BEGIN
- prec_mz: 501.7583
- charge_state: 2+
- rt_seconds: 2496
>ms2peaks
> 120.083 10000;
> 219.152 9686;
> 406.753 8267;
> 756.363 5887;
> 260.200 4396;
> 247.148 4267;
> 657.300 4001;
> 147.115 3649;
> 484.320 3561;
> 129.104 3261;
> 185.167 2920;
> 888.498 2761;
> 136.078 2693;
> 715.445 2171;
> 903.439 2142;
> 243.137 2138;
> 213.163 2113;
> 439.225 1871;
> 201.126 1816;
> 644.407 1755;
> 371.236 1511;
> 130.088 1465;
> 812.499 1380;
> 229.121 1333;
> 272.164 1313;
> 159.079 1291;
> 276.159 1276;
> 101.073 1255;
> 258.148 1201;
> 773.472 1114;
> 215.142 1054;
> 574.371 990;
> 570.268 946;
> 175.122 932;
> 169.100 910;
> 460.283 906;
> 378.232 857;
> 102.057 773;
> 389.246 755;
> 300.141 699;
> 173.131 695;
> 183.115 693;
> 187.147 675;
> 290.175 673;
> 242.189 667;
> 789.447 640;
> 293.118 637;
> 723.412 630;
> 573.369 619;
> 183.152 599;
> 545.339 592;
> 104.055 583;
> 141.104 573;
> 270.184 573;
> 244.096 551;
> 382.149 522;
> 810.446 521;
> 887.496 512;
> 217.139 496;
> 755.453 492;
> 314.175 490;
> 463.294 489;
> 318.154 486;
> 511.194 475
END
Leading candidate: VFVSMYEK 0.99
PTMs: none
Mass error: +12.8 ppm
Backbone bonds with an ion: 7 of 7
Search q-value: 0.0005
Taxon: Carnobacterium maltaromaticum
Measured neutral mass: 1001.502 Da
Residues whose order the peaks leave open: none
Labelled peaks: 102.057 (immonium E); 104.055 (immonium M); 120.083 (immonium F); 129.104 (y1-H2O); 130.088 (y1-NH3); 136.078 (immonium Y); 147.115 (y1); 219.152 (a2); 247.148 (b2); 258.148 (y2-H2O); 276.159 (y2); 293.118 (int YE); 300.141 (int VSM-H2O); 318.154 (int VSM); 382.149 (int SMY); 439.225 (y3); 511.194 (int SMYE); 570.268 (y4); 657.300 (y5); 756.363 (y6); 903.439 (y7)
Apparently also in the isolation window: IDQALAELK/2 at m/z 500.79, with 229.121 (b2); 260.200 (y2); 389.246 (y3); 460.283 (y4); 573.369 (y5); 644.407 (y6); 887.496 (y8)

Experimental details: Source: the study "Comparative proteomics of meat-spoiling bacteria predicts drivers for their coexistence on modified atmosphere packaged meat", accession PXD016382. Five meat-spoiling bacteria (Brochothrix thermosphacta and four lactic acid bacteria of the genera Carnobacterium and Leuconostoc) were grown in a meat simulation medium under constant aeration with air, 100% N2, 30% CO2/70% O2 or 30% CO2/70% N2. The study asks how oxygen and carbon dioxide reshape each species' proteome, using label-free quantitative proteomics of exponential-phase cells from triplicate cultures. Experimental condition: material: bacterial cells; medium: meat simulation medium; time: exponential growth phase. Enzyme used for proteolysis: trypsin. Setup: Q Exactive HF-X, HCD.